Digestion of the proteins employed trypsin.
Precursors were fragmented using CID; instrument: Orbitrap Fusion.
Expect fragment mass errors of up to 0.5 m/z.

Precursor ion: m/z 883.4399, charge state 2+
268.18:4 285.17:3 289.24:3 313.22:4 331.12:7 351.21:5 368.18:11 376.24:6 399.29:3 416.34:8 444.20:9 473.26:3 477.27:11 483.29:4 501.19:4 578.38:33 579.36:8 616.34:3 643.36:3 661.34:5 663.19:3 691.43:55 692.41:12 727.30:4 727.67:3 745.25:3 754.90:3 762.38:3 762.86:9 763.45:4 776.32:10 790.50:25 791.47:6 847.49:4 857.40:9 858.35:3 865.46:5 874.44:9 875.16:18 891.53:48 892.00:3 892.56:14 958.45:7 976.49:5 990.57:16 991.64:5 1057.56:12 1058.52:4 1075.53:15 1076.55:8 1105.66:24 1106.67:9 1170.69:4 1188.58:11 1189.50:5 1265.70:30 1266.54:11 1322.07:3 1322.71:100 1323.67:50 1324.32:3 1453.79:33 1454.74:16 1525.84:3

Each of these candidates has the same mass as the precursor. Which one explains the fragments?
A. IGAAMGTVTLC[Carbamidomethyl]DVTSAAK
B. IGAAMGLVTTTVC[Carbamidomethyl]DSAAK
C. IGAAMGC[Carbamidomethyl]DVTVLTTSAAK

Answer: C

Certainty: almost certain, 99%
Annotation: 285.17: a4; 289.24: y3; 313.22: b4; 376.24: y4; 416.34: a5; 444.20: b5; 473.26: a6; 477.27: y5; 483.29: b6-H2O; 501.19: b6; 578.38: y6; 579.36: y6 M+1; 643.36: b7-H2O; 661.34: b7; 691.43: y7; 692.41: y7 M+1; 727.30: y14++; 762.86: y15++; 776.32: b8; 790.50: y8; 791.47: y8 M+1; 847.49: a9; 857.40: b9-H2O; 858.35: b9-H2O M+1; 874.44: precursor-H2O++; 891.53: y9; 958.45: b10-H2O; 976.49: b10; 990.57: y10; 991.64: y10 M+1; 1057.56: b11-H2O; 1075.53: b11; 1076.55: b11 M+1; 1105.66: y11; 1106.67: y11 M+1; 1170.69: b12-H2O; 1188.58: b12; 1189.50: b12 M+1; 1265.70: y12; 1266.54: y12 M+1; 1322.71: y13; 1323.67: y13 M+1; 1453.79: y14; 1454.74: y14 M+1